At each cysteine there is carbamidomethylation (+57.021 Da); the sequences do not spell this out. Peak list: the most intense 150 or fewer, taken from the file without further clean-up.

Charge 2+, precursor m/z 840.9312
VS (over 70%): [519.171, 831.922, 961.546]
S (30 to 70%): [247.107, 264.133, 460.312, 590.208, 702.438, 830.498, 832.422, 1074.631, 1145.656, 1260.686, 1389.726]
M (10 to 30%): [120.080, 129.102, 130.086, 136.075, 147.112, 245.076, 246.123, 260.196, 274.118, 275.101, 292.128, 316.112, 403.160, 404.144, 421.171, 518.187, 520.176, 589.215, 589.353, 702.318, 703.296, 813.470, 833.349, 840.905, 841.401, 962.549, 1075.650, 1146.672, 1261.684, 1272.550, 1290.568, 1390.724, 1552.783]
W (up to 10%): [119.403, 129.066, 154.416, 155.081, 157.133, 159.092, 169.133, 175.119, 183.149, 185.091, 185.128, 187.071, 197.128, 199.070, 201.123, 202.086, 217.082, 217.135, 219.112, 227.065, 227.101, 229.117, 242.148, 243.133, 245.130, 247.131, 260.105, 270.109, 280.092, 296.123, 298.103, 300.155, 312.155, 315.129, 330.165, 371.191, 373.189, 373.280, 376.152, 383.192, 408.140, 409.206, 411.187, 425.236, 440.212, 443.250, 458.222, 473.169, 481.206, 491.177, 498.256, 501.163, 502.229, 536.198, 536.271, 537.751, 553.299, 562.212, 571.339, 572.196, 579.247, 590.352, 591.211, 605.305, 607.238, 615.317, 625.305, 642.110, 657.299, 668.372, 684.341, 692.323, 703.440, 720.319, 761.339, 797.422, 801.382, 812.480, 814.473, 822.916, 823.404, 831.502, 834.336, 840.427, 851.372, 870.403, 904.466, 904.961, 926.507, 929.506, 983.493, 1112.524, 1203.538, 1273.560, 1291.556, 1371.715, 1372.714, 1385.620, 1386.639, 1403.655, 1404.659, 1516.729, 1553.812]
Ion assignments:
  147.112 y1
  260.196 y2
  373.280 y3
  460.312 y4
  589.353 y5
  702.438 y6
  830.498 y7
  961.546 y8
  1145.656 y10
  1260.686 y11
  1389.726 y12
  1552.783 y13
  292.128 b2
  421.171 b3
  536.198 b4
  607.238 b5
  720.319 b6
  129.102 y1-H2O
  130.086 y1-NH3
  571.339 y5-H2O
  812.480 y7-H2O
  813.470 y7-NH3
  1371.715 y12-H2O
  274.118 b2-H2O
  275.101 b2-NH3
  403.160 b3-H2O
  404.144 b3-NH3
  518.187 b4-H2O
  519.171 b4-NH3
  590.208 b5-NH3
  703.296 b6-NH3
  833.349 b7-H2O
  834.336 b7-NH3
  1203.538 b10-H2O
  1290.568 b11-H2O
  1403.655 b12-H2O
  1516.729 b13-H2O
  264.133 a2
  692.323 a6
  831.922 precursor-H2O++
  157.133 int. AL-CO
  185.128 int. AL
  187.071 int. DA
  199.070 int. ES-H2O
  201.123 int. SI
  217.082 int. ES
  217.135 int. LM-CO
  227.065 int. ED-H2O
  242.148 int. QL
  243.133 int. LE
  245.076 int. ED
  245.130 int. LM
  260.105 int. MQ
  298.103 int. EDA-H2O
  300.155 int. DAL
  312.155 int. LES-H2O
  316.112 int. EDA
  330.165 int. LES
  371.191 int. QLE
  373.189 int. LMQ
  408.140 int. YED
  443.250 int. LESI
  458.222 int. QLES
  502.229 int. MQLE
  136.075 immonium Y
  520.176 b4-NH3 isotope
  590.352 y5 isotope
  591.211 b5-NH3 isotope
  703.440 y6 isotope
  814.473 y7-NH3 isotope
  831.502 y7 isotope
  832.422 precursor-H2O++ isotope
  962.549 y8 isotope
  1261.684 y11 isotope
  1372.714 y12-H2O isotope
  1390.724 y12 isotope
  1404.659 b12-H2O isotope
Peptide call: QYEDALMQLESILK [near certain]
Calculated mass: 1679.8440 Da; Precursor mass error: +2.3 ppm; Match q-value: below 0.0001; Order not shown by the fragments: none

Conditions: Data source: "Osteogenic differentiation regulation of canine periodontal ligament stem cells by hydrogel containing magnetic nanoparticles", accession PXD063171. The biological source of the sample is Canis lupus lupus. Sample details: material: periodontal ligament stem cells. The proteins had been digested by trypsin. The mass spectrometer used for acquisition was Q Exactive.